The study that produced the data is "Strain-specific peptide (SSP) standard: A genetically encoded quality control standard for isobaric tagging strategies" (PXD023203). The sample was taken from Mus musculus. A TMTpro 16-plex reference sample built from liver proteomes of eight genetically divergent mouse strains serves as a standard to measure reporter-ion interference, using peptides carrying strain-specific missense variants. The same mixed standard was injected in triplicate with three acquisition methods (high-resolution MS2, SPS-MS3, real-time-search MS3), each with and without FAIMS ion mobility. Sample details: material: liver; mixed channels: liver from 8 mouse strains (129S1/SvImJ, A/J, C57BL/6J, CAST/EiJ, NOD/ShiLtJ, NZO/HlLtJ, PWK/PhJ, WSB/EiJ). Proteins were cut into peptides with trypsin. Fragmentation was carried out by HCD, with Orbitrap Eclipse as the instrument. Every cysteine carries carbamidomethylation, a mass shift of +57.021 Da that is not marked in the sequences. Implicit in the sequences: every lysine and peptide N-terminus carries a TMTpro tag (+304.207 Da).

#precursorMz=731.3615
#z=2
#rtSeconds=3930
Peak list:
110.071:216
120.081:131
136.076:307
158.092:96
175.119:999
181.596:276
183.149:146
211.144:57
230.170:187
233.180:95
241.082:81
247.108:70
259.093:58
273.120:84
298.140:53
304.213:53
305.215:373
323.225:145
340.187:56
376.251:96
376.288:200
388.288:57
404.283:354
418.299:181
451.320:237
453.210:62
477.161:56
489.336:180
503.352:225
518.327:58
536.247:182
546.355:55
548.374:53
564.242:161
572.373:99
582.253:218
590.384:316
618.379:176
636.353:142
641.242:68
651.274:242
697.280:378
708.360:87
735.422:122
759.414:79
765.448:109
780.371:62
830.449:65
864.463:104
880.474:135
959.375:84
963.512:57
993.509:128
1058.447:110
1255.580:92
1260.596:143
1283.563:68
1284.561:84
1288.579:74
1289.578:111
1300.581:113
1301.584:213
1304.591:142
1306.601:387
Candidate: VVFDDT(+27.99)YDR
Reliability: fairly high
Mods: formylation on T6
Molecular formula: C59[13C]7H97N13[15N]2O22
Calculated mass: 1460.7108 Da
Matched intensity: 41%
Cleavages seen: 6 of 8
Source protein: Carbonic anhydrase 3 (Ca3, P16015)
Position in protein: 68-76
Species: Mus musculus
Order not fixed by the main ion series: F3-D4, Y7-D8
Ion assignments: 120.081 -> imm F | 136.076 -> imm Y | 158.092 -> y1-NH3 | 175.119 -> y1 | 273.120 -> y2-NH3 | 305.215 -> intact tag | 376.288 -> a1 | 404.283 -> b1 | 453.210 -> y3 | 503.352 -> b2 | 564.242 -> y4-H2O | 582.253 -> y4 | 697.280 -> y5 | 765.448 -> b4 | 880.474 -> b5 | 959.375 -> y7 | 1058.447 -> y8